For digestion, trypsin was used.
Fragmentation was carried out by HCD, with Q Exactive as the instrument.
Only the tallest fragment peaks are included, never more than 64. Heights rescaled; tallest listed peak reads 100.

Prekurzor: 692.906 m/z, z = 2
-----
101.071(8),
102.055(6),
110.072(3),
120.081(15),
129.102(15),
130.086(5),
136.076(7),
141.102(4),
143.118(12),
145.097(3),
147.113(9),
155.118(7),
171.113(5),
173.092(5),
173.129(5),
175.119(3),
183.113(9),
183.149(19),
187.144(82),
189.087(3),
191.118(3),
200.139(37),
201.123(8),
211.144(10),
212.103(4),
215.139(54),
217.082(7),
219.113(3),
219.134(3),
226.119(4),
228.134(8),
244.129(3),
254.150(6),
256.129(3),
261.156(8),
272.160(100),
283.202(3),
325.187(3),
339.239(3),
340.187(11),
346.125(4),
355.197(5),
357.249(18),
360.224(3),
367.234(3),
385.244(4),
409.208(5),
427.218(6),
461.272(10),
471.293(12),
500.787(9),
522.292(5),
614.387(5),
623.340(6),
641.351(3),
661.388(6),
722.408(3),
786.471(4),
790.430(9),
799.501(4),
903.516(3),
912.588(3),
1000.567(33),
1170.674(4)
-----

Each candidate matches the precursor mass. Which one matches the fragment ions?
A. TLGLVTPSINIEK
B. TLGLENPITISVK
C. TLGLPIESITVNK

TLGLPIESITVNK, choice C. Matched fragment ions of the b and y series: 7 for A, 7 for B and 13 for C.

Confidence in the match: confident
Peak labels: 102.055 = imm E, 129.102 = y1-H2O, 130.086 = y1-NH3, 143.118 = internal-LG-CO, 147.113 = y1, 171.113 = internal-LG, 173.129 = internal-SI-CO, 183.113 = internal-SI-H2O, 183.149 = internal-LP-CO, 187.144 = a2, 189.087 = internal-ES-CO, 201.123 = internal-SI, 211.144 = internal-LP, 215.139 = b2, 217.082 = internal-ES, 244.129 = y2-NH3, 254.150 = b3-H2O, 261.156 = y2, 272.160 = b3, 340.187 = internal-PIE, 357.249 = a4, 360.224 = y3, 367.234 = b4-H2O, 385.244 = b4, 427.218 = internal-PIES, 461.272 = y4, 500.787 = y9²⁺, 641.351 = internal-PIESIT, 661.388 = y6, 790.430 = y7, 903.516 = y8, 1000.567 = y9, 1170.674 = y11